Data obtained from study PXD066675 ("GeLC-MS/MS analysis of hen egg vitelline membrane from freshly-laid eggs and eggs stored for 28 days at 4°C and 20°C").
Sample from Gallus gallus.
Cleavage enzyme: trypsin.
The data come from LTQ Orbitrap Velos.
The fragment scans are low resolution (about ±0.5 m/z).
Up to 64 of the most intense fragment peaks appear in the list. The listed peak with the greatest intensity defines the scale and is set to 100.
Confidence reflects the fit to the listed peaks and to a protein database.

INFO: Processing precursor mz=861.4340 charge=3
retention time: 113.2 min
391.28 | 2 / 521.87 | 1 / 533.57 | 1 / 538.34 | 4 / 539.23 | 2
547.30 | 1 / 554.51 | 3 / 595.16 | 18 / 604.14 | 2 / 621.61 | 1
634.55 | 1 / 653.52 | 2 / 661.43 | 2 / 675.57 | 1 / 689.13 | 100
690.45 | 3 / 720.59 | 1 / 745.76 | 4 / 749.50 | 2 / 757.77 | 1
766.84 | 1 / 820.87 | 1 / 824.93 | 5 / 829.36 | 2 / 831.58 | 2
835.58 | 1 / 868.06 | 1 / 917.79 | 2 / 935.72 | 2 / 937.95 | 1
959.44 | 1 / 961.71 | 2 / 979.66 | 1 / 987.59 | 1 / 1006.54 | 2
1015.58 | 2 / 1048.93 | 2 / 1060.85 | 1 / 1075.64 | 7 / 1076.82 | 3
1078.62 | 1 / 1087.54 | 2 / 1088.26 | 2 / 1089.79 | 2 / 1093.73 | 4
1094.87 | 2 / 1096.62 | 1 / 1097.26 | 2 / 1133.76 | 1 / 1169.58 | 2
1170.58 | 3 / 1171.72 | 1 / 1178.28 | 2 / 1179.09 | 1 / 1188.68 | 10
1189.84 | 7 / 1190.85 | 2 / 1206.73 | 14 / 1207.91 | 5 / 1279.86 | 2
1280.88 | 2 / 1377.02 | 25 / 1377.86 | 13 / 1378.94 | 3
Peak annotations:
391.28: y3
554.51: y4
1377.02: y12
689.13: y12++
745.76: y13++
824.93: y15++
749.50: b6
1093.73: b10
1206.73: b11
604.14: b11++
831.58: b7-NH3
1075.64: b10-H2O
1188.68: b11-H2O
595.16: b11-H2O++
1076.82: b10-H2O isotope
1094.87: b10 isotope
1189.84: b11-H2O isotope
1207.91: b11 isotope
1377.86: y12 isotope
Interpretation: VQC[Carbamidomethyl]VFDVSGTLPPEEASLVYFPK [almost certain, 99%]
PTMs: carbamidomethylation on C3
Formula: C119H180N26O36S
Calculated mass: 2581.2774 Da
Precursor mass error: +1.1 ppm
Intensity explained: 76%
Bond coverage: 6 of 22
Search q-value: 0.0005
Species: Gallus gallus
Observed mass: 2581.280 Da